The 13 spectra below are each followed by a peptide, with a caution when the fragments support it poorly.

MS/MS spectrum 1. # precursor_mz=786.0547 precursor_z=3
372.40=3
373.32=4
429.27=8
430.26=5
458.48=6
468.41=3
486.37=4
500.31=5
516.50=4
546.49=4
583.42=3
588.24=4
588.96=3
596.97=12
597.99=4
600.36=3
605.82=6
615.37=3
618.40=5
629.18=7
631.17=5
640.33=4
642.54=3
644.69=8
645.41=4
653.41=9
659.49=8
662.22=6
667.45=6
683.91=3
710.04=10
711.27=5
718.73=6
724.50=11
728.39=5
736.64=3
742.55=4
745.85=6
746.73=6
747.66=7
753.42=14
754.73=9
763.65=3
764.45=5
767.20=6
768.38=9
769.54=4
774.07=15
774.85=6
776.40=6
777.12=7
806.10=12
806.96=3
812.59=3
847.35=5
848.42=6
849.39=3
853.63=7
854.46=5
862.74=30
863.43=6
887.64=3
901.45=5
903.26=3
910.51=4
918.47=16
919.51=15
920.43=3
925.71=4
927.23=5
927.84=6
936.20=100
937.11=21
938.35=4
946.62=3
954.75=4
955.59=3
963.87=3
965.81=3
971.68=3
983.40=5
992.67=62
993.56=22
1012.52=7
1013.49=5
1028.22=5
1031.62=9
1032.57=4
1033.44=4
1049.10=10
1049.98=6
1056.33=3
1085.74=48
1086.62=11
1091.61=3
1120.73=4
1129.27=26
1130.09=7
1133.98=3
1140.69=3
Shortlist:
1. VSNAIFIYDKDGN(deam)QMANVDLK 0.55
2. VSN(deam)AIFIYDKDGNQMANVDLK 0.30
3. VSNAIFIYDKDGNQ(deam)MANVDLK 0.10
Explained peaks for the first candidate:
m/z 588.24: y5
m/z 653.41: b12-H2O^2
m/z 753.42: y20^3
m/z 862.74: y15^2
m/z 918.47: y8
m/z 936.20: y16^2
m/z 992.67: y17^2
m/z 1033.44: y9
m/z 1049.10: b19^2
m/z 1085.74: y19^2
m/z 1129.27: y20^2

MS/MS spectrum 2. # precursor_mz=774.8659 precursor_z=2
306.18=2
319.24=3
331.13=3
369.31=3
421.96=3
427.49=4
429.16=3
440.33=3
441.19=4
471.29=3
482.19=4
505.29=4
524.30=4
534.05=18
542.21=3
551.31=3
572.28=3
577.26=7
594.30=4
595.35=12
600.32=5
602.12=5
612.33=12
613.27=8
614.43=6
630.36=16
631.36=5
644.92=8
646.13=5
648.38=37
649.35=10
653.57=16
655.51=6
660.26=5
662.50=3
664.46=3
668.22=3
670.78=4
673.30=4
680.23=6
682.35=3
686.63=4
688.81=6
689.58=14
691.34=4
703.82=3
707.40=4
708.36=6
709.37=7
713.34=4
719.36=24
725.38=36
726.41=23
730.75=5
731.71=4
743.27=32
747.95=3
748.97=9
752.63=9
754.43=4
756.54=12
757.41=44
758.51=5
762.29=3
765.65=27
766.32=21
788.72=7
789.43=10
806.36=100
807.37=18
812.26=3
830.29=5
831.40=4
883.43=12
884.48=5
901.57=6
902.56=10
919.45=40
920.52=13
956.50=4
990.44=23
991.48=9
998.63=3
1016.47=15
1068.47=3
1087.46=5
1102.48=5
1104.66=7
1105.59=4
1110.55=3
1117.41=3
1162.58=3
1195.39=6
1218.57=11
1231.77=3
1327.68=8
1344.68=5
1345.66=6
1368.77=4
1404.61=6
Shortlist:
1. ATASGGNALSANSQN(deam)GK 0.95
Explained peaks:
m/z 319.24: y3
m/z 331.13: b4
m/z 429.16: y4-H2O
m/z 542.21: b7-NH3
m/z 612.33: b8-H2O
m/z 630.36: b8
m/z 648.38: y6
m/z 649.35: y6 13C
m/z 653.57: y14^2
m/z 719.36: y7
m/z 725.38: b9-H2O
m/z 743.27: b9
m/z 765.65: prec-H2O^2
m/z 789.43: y8-NH3
m/z 806.36: y8
m/z 807.37: y8 13C
m/z 883.43: b11-H2O
m/z 919.45: y9
m/z 920.52: y9 13C
m/z 990.44: y10
m/z 991.48: y10 13C
m/z 1087.46: y11-NH3
m/z 1102.48: b13
m/z 1218.57: y13
m/z 1327.68: b15-H2O
m/z 1345.66: b15

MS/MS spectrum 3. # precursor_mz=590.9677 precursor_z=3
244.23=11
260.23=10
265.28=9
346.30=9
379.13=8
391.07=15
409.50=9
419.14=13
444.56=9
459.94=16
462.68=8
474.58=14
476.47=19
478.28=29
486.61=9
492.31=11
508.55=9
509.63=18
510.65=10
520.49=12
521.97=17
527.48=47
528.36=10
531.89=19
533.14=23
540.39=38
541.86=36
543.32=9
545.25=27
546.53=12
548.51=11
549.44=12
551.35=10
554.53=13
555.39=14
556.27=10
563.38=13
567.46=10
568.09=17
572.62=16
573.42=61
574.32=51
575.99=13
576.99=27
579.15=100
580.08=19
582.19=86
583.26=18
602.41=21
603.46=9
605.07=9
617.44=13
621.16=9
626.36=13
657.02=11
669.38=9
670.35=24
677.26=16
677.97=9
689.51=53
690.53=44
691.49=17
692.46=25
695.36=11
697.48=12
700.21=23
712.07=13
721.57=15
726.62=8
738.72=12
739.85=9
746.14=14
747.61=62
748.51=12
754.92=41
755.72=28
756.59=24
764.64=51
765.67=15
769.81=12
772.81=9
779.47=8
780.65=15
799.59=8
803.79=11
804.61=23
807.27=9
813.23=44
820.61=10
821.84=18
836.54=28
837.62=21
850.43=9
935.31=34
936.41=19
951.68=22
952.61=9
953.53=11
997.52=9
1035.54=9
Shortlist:
1. N(deam)QSTLFQDFSQTILK 0.70
2. NQ(deam)STLFQDFSQTILK 0.25
Explained peaks for the first candidate:
m/z 244.23: b2
m/z 260.23: y2
m/z 476.47: y8^2
m/z 540.39: y9^2
m/z 541.86: b9^2
m/z 545.25: b5
m/z 602.41: y5
m/z 603.46: y5 13C
m/z 689.51: y6
m/z 692.46: b6
m/z 747.61: b13-H2O^2
m/z 764.64: y13^2
m/z 813.23: b14^2
m/z 836.54: y7
m/z 935.31: b8
m/z 936.41: b8 13C

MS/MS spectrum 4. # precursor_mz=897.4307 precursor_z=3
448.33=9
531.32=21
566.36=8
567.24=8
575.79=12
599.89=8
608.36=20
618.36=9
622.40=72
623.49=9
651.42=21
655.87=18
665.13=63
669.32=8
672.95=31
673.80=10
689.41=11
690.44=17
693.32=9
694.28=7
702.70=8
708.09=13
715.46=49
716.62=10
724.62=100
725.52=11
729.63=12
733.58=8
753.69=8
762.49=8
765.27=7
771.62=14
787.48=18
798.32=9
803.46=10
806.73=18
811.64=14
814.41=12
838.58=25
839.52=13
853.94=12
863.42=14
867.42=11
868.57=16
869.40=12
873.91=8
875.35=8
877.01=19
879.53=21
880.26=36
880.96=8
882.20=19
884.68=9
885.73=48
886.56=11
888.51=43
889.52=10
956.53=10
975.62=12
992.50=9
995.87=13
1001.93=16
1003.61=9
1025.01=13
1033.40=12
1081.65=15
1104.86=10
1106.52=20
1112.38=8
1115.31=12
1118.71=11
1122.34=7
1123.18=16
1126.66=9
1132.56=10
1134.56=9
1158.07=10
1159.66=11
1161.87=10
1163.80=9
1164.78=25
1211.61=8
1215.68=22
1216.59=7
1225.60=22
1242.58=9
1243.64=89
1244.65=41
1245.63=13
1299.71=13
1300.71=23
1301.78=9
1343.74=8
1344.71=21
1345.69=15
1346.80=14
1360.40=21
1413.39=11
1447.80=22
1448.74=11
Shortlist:
1. HSTQPFSYLATLTPNDNIN(deam)QASNR 0.35
2. HSTQPFSYLATLTPNDNINQASN(deam)R 0.20
3. HSTQPFSYLATLTPNDNINQ(deam)ASNR 0.15
4. HSTQPFSYLATLTPNDN(deam)INQASNR 0.05
Explained peaks for the first candidate:
m/z 531.32: b9^2
m/z 567.24: b10^2
m/z 622.40: y11^2
m/z 665.13: b12-H2O^2
m/z 672.95: y12^2
m/z 690.44: y6
m/z 715.46: b13-H2O^2
m/z 724.62: b13^2
m/z 729.63: y13^2
m/z 803.46: y7
m/z 1132.56: b10
m/z 1158.07: b21^2
m/z 1215.68: b11-H2O
m/z 1243.64: y11
m/z 1244.65: y11 13C
m/z 1344.71: y12
m/z 1345.69: y12 13C
m/z 1447.80: b13
m/z 1448.74: b13 13C

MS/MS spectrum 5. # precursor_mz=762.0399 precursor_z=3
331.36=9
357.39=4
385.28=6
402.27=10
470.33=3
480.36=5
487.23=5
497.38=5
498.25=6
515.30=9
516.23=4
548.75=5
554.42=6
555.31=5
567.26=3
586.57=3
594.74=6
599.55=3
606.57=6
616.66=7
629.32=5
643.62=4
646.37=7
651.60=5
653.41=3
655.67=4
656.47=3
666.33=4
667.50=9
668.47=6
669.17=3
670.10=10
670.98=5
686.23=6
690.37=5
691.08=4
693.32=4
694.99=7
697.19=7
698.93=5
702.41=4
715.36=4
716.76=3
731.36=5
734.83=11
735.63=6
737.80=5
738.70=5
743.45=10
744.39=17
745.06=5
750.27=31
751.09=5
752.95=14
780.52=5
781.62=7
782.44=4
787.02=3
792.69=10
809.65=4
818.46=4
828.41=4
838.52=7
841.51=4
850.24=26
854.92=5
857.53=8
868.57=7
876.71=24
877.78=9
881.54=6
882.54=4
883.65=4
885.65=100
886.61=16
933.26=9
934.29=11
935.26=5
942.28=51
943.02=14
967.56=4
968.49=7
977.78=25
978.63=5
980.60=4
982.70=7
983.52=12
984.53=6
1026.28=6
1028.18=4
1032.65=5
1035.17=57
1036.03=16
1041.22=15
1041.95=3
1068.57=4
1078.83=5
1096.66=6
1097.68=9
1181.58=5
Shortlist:
1. TNDAIADDEKN(deam)NTTLIHVNGK 0.85
2. TNDAIADDEKNN(deam)TTLIHVNGK 0.05
Explained peaks for the first candidate:
m/z 331.36: b3
m/z 402.27: b4
m/z 515.30: b5
m/z 516.23: b5 13C
m/z 554.42: y5
m/z 667.50: y6
m/z 734.83: y13^2
m/z 752.95: b14^2
m/z 780.52: y7
m/z 792.69: y14^2
m/z 850.24: y15^2
m/z 876.71: y16-H2O^2
m/z 881.54: y8
m/z 882.54: y8 13C
m/z 885.65: y16^2
m/z 933.26: y17-H2O^2
m/z 942.28: y17^2
m/z 977.78: y18^2
m/z 982.70: y9
m/z 1035.17: y19^2
m/z 1041.22: b19^2
m/z 1096.66: y10

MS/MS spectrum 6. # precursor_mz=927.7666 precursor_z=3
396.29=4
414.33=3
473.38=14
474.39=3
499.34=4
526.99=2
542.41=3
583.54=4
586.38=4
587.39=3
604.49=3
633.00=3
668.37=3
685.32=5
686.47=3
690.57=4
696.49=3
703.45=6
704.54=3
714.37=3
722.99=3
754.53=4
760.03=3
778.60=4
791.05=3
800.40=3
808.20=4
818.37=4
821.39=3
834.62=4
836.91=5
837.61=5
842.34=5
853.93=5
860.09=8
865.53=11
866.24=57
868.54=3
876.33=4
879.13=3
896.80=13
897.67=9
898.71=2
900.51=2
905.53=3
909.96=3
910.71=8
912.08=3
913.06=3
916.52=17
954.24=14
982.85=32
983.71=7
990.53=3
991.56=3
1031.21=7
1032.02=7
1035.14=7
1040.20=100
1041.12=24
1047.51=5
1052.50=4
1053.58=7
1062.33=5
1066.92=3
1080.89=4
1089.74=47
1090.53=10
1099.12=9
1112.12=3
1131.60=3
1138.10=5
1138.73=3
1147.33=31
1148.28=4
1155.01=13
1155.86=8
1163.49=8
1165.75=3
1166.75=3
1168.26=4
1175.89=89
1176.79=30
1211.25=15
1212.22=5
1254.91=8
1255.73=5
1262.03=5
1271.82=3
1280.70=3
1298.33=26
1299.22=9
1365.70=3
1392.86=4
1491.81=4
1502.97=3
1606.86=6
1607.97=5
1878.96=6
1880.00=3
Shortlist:
1. SVSSAGDVN(deam)GDGLDDLIIGAHQADPDNK 0.65
2. SVSSAGDVNGDGLDDLIIGAHQ(deam)ADPDNK 0.20
Explained peaks for the first candidate:
m/z 473.38: y4
m/z 474.39: y4 13C
m/z 685.32: b8-H2O
m/z 686.47: b8-H2O 13C
m/z 703.45: b8
m/z 704.54: b8 13C
m/z 818.37: b9
m/z 865.53: b18^2
m/z 896.80: y17^2
m/z 954.24: y18^2
m/z 982.85: y19^2
m/z 990.53: b11
m/z 991.56: b11 13C
m/z 1040.20: y20^2
m/z 1047.51: b12
m/z 1052.50: y10
m/z 1089.74: y21^2
m/z 1147.33: y22^2
m/z 1155.01: b24^2
m/z 1175.89: y23^2
m/z 1211.25: y24^2
m/z 1254.91: y25^2
m/z 1298.33: y26^2

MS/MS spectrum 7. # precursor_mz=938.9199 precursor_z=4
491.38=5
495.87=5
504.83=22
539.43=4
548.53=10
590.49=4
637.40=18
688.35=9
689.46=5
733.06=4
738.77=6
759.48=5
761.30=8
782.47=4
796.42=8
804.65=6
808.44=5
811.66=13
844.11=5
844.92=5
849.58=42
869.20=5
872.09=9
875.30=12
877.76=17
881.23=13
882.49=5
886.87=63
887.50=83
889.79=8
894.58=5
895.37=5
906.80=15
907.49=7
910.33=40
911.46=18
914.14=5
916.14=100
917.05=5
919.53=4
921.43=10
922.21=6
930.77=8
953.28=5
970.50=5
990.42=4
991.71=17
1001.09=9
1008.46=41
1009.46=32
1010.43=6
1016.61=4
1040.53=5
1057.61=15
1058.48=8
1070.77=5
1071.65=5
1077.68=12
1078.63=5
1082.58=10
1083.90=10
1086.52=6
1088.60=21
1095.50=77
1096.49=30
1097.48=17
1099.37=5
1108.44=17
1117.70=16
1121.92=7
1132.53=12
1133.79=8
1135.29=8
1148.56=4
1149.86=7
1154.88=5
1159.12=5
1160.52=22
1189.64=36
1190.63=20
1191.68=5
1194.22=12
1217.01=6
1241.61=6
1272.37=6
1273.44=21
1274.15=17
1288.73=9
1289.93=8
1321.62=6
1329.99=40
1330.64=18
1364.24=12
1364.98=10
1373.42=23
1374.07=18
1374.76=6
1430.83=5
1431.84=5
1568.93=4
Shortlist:
1. TGNTN(deam)GDSDHTAISHFSQEITTDNISPEYQSQTR 0.65
2. TGN(deam)TNGDSDHTAISHFSQEITTDNISPEYQSQTR 0.10
3. TGNTNGDSDHTAISHFSQ(deam)EITTDNISPEYQSQTR 0.10
Explained peaks for the first candidate:
m/z 491.38: y4
m/z 504.83: y8^2
m/z 548.53: y9^2
m/z 782.47: y6
m/z 886.87: b25^3
m/z 916.14: b26^3
m/z 990.42: y8-H2O
m/z 1001.09: b19^2
m/z 1008.46: y8
m/z 1009.46: y8 13C
m/z 1057.61: b20^2
m/z 1095.50: y9
m/z 1096.49: y9 13C
m/z 1108.44: b21^2
m/z 1273.44: b24^2
m/z 1329.99: b25^2
m/z 1364.24: b26-H2O^2
m/z 1373.42: b26^2

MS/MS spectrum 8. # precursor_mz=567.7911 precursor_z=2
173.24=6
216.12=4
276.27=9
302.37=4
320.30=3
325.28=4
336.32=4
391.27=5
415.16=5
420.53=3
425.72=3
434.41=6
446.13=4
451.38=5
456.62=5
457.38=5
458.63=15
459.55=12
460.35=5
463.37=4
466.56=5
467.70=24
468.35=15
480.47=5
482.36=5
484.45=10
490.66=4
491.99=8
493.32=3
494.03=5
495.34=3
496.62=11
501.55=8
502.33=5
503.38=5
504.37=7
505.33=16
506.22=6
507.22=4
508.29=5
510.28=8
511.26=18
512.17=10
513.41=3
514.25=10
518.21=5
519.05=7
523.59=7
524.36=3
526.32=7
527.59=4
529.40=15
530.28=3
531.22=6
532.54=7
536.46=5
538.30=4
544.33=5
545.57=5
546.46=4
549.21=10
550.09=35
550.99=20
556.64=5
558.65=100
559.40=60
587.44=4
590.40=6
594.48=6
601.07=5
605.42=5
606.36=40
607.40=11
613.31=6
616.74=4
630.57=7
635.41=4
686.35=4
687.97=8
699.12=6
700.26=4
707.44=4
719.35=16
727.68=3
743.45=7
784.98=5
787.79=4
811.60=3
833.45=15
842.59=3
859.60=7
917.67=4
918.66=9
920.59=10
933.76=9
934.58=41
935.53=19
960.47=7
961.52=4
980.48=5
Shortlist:
1. TVTNLTNN(deam)TR 0.85
2. TVTNLTN(deam)NTR 0.15
Explained peaks for the first candidate:
m/z 173.24: a2
m/z 276.27: y2
m/z 391.27: y3
m/z 505.33: y4
m/z 506.22: y4 13C
m/z 529.40: b5
m/z 530.28: b5 13C
m/z 558.65: prec-H2O^2
m/z 606.36: y5
m/z 607.40: y5 13C
m/z 719.35: y6
m/z 833.45: y7
m/z 859.60: b8
m/z 934.58: y8
m/z 935.53: y8 13C
m/z 960.47: b9
m/z 961.52: b9 13C

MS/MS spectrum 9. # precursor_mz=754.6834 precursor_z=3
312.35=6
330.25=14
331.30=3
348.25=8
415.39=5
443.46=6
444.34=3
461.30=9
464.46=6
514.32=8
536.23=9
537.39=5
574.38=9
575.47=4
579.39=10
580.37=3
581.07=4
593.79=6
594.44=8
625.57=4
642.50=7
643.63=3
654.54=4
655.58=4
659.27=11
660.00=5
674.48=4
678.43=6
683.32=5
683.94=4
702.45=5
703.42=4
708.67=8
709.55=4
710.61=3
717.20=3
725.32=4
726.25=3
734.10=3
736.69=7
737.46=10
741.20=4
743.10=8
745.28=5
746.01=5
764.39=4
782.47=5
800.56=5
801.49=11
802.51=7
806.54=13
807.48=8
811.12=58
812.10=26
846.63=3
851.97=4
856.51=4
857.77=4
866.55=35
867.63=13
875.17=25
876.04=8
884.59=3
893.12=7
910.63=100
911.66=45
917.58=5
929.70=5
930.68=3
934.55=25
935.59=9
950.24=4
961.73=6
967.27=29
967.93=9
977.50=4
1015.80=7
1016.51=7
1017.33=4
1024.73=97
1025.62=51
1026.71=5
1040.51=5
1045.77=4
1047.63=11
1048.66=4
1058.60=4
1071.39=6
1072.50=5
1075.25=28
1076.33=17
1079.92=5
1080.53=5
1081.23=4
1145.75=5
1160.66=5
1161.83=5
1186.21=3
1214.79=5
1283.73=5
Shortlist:
1. ITDIAQGFVMN(deam)GENVEDHSGK 0.90
Explained peaks:
m/z 330.25: b3
m/z 514.32: b5
m/z 536.23: y10^2
m/z 593.79: y11^2
m/z 659.27: y12^2
m/z 708.67: y13^2
m/z 737.46: b14-H2O^2
m/z 811.12: y15^2
m/z 875.17: y16^2
m/z 910.63: y17^2
m/z 967.27: y18^2
m/z 1024.73: y19^2
m/z 1071.39: y10
m/z 1072.50: y10 13C
m/z 1075.25: y20^2

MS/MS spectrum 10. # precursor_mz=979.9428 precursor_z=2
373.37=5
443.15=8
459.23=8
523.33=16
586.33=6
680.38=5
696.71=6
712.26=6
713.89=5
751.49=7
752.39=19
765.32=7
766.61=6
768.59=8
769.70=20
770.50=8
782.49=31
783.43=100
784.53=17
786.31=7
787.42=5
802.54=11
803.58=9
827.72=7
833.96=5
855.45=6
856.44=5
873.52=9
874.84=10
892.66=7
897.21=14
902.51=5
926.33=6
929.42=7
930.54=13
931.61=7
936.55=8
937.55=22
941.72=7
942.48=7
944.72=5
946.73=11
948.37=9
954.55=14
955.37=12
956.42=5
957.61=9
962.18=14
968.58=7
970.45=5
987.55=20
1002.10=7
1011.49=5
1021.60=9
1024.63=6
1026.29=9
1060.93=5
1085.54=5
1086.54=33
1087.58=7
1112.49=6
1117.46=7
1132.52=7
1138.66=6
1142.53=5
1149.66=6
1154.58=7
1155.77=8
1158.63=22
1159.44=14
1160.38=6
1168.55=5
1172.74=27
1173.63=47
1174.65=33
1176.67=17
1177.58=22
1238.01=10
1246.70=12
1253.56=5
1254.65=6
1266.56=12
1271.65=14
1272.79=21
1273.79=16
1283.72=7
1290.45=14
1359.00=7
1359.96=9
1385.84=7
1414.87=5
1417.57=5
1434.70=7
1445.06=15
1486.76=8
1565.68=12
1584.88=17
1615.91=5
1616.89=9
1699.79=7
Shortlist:
1. NDNDDIVSVGFPYFNN(deam)K 0.55
2. NDNDDIVSVGFPYFN(deam)NK 0.40
Explained peaks for the first candidate:
m/z 459.23: b4
m/z 523.33: y4
m/z 783.43: y6
m/z 784.53: y6 13C
m/z 786.31: b7
m/z 855.45: b8-H2O
m/z 873.52: b8
m/z 930.54: y7
m/z 931.61: y7 13C
m/z 954.55: b9-H2O
m/z 970.45: y8-NH3
m/z 987.55: y8
m/z 1011.49: b10-H2O
m/z 1086.54: y9
m/z 1087.58: y9 13C
m/z 1158.63: b11-H2O
m/z 1159.44: b11-H2O 13C
m/z 1173.63: y10
m/z 1174.65: y10 13C
m/z 1176.67: b11
m/z 1254.65: y11-H2O
m/z 1272.79: y11
m/z 1273.79: y11 13C
m/z 1385.84: y12
m/z 1565.68: b14-H2O
m/z 1615.91: y14

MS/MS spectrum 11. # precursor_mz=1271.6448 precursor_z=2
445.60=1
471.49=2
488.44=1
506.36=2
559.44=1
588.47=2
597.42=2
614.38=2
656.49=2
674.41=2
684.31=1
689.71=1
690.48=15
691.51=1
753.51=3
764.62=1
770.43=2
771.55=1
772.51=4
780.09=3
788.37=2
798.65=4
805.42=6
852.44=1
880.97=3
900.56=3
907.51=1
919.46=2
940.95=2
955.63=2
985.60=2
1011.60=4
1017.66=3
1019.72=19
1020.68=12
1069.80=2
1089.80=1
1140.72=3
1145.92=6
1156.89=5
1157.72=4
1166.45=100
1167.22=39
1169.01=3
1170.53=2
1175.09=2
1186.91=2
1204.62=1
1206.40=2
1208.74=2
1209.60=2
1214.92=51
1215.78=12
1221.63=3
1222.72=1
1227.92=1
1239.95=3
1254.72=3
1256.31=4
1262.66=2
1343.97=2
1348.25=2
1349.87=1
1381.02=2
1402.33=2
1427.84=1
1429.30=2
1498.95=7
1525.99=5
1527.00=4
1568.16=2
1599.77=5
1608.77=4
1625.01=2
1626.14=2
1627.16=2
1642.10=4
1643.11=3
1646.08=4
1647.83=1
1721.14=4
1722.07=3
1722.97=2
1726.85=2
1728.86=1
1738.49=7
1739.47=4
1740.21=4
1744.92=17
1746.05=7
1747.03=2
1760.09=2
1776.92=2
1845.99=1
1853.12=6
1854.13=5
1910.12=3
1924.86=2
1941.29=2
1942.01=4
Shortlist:
1. NPPPVPPVPPVTEGFVIN(deam)GENAGDK 0.90
Explained peaks:
m/z 690.48: y7
m/z 691.51: y7 13C
m/z 788.37: y8-NH3
m/z 798.65: b8
m/z 805.42: y8
m/z 900.56: y9-H2O
m/z 1017.66: y10
m/z 1019.72: y20^2
m/z 1166.45: y23^2
m/z 1214.92: y24^2
m/z 1221.63: y12
m/z 1222.72: y12 13C
m/z 1525.99: b15
m/z 1527.00: b15 13C
m/z 1625.01: b16
m/z 1626.14: b16 13C
m/z 1721.14: b17-NH3
m/z 1722.07: b17-NH3 13C
m/z 1744.92: y17
m/z 1746.05: y17 13C
m/z 1853.12: b18
m/z 1854.13: b18 13C
m/z 1910.12: b19

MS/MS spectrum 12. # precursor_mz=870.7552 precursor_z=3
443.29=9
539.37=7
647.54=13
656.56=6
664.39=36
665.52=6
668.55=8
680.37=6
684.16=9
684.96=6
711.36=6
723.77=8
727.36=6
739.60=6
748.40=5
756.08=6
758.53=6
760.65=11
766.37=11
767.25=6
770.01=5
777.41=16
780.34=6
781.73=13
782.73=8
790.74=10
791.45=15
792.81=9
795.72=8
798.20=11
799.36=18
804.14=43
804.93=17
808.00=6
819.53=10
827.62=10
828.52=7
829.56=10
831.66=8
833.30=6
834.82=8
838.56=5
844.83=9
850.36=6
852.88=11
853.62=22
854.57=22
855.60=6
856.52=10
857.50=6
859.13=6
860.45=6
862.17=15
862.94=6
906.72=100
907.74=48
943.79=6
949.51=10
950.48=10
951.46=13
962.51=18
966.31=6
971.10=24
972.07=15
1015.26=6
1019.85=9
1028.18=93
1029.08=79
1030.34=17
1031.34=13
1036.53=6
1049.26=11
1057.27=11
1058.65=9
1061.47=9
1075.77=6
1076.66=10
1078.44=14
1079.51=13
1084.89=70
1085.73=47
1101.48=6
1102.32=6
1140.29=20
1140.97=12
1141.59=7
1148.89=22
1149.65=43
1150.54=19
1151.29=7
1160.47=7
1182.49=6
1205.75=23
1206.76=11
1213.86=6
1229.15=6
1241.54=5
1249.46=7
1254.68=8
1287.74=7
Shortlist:
1. ISIQ(deam)INEGPYQHQASDTAYQFAK 0.40
2. ISIQIN(deam)EGPYQHQASDTAYQFAK 0.30
3. ISIQINEGPYQHQ(deam)ASDTAYQFAK 0.15
4. ISIQINEGPYQ(deam)HQASDTAYQFAK 0.10
Explained peaks for the first candidate:
m/z 443.29: b4
m/z 539.37: b5-NH3
m/z 684.16: y12^2
m/z 727.36: y6
m/z 790.74: b14^2
m/z 799.36: b7
m/z 804.14: y21^3
m/z 829.56: y14^2
m/z 856.52: b8
m/z 857.50: b8 13C
m/z 906.72: y16^2
m/z 971.10: y17^2
m/z 1028.18: y18^2
m/z 1030.34: y9
m/z 1031.34: y9 13C
m/z 1084.89: y19^2
m/z 1101.48: y10
m/z 1148.89: y20^2
m/z 1205.75: y21^2

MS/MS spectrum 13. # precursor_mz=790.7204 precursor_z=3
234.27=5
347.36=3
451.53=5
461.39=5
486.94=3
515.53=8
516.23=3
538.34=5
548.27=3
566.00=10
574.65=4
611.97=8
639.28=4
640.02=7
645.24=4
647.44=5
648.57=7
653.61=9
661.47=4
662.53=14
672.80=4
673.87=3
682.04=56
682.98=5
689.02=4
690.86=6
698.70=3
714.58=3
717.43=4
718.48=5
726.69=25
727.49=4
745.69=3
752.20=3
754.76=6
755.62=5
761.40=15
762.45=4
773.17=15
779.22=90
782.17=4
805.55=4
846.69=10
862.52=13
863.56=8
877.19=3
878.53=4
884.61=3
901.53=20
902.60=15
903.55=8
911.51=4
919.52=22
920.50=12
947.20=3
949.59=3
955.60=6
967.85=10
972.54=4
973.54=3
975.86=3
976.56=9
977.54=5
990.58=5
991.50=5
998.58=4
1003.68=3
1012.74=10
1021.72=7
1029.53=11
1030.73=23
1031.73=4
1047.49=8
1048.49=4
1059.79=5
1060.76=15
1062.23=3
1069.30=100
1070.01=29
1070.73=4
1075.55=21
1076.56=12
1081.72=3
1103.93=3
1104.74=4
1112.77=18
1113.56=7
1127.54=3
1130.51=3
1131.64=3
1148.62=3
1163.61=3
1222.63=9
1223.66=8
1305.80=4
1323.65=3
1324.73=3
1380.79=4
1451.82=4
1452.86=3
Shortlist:
1. VN(deam)GFELSDIVFTGAGTNDANISK 0.95
Explained peaks:
m/z 234.27: y2
m/z 347.36: y3
m/z 461.39: y4
m/z 548.27: b5
m/z 566.00: y12-H2O^2
m/z 611.97: b11^2
m/z 647.44: y6
m/z 653.61: b12-H2O^2
m/z 661.47: b6
m/z 662.53: b12^2
m/z 682.04: b13-H2O^2
m/z 690.86: b13^2
m/z 726.69: b14^2
m/z 761.40: y7
m/z 762.45: y7 13C
m/z 862.52: y8 or b17^2
m/z 901.53: y9-H2O
m/z 919.52: y9
m/z 920.50: y9 13C
m/z 972.54: y10-H2O
m/z 976.56: b9 or y19^2
m/z 990.58: y10
m/z 1012.74: b20^2
m/z 1029.53: y11-H2O
m/z 1047.49: y11
m/z 1048.49: y11 13C
m/z 1069.30: b21^2
m/z 1070.01: y21-NH3^2 or y21-H2O^2
m/z 1075.55: b10
m/z 1076.56: b10 13C
m/z 1112.77: b22^2
m/z 1148.62: y12
m/z 1222.63: b11
m/z 1223.66: b11 13C
m/z 1323.65: b12
m/z 1324.73: b12 13C
m/z 1380.79: b13
m/z 1451.82: b14
m/z 1452.86: b14 13C

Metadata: The study covers Bathymodiolus thermophilus and Bathymodiolus azoricus. Recorded for this sample: material: gill tissue. The protein sample was treated with trypsin for digestion. Expect fragment mass errors of up to 0.5 m/z.